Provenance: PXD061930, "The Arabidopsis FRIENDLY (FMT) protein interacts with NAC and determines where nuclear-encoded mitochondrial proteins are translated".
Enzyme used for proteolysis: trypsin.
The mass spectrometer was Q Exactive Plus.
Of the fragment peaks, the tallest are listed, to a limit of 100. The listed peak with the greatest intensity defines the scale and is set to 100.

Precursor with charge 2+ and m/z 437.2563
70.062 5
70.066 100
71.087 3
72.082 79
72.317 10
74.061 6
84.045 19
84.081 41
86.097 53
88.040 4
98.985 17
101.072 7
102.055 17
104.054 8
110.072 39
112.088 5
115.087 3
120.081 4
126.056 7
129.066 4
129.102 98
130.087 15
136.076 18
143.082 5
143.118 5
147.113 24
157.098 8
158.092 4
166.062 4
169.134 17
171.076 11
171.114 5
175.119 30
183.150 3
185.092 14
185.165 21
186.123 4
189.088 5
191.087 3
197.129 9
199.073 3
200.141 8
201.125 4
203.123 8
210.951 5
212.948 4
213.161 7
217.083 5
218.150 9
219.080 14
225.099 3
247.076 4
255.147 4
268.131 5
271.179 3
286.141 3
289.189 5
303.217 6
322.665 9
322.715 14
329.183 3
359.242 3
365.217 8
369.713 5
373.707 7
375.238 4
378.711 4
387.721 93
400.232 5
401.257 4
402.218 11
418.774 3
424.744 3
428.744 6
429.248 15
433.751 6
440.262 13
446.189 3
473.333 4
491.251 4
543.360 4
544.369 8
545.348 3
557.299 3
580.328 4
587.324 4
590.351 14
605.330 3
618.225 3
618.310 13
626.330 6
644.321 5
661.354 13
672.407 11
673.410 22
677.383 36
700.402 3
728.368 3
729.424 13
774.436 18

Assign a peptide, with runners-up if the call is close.
VPSTSIAAK [98%]

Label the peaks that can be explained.
147.113 y1; 218.150 y2; 289.189 y3; 590.351 y6; 677.383 y7; 774.436 y8; 387.721 y8^2+; 197.129 b2; 129.102 y1-H2O; 130.087 y1-NH3; 200.141 y2-H2O; 201.125 y2-NH3; 169.134 a2; 428.744 precursor-NH3^2+; 268.131 int PST-H2O; 286.141 int PST; 70.066 imm(P); 72.082 imm(V); 74.061 imm(T); 84.081 imm(K-NH3); 86.097 imm(L/I)

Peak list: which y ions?
y1, y2, y3, y6, y7 and y8.

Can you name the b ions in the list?
b2.

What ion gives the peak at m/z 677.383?
Ion y7 is the peak at m/z 677.383: the last 7 residues (STSIAAK), charge 1+.

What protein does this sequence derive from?
(thale cress) hypothetical protein (At5g12120, A0A178U7T2), residues 99 to 107; it is shared, with other genes numbering 1.